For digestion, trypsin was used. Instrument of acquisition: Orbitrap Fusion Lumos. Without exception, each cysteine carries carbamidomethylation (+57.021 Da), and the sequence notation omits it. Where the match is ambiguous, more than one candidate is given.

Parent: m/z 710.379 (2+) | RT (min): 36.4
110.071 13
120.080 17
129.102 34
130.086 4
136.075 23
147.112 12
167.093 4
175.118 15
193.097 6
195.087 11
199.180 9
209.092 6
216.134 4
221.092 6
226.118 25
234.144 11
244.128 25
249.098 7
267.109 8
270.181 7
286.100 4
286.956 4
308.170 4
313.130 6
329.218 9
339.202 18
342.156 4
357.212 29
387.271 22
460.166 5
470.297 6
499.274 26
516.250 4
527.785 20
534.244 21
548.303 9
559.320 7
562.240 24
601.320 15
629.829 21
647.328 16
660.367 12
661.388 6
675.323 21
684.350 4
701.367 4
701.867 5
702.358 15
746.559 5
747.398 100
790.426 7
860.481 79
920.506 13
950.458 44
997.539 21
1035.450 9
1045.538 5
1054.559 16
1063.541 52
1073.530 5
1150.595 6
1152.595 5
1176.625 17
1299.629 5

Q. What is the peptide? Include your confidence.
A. {"DKIICEINSLSK": "99%"}

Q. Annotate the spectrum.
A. 129.102 -> y1-H2O, 130.086 -> y1-NH3, 147.112 -> y1, 216.134 -> a2, 226.118 -> b2-H2O, 234.144 -> y2, 244.128 -> b2, 329.218 -> a3, 339.202 -> b3-H2O, 357.212 -> b3, 470.297 -> b4, 516.250 -> int(IICE), 548.303 -> y5, 661.388 -> y6, 701.367 -> precursor-H2O^2+, 701.867 -> precursor-NH3^2+, 790.426 -> y7, 950.458 -> y8, 1045.538 -> y9-H2O, 1063.541 -> y9, 1073.530 -> b9, 1176.625 -> y10

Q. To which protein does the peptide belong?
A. Lipocalin-like domain-containing protein (CTM50_08920, A0A2D3NCI3), residues 70 to 81; it is shared, with other genes numbering 4.

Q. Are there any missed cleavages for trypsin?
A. 1 left uncut: after K2.

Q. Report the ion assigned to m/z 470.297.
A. The m/z 470.297 peak is b4, meaning the first 4 residues (DKII), charge 1+.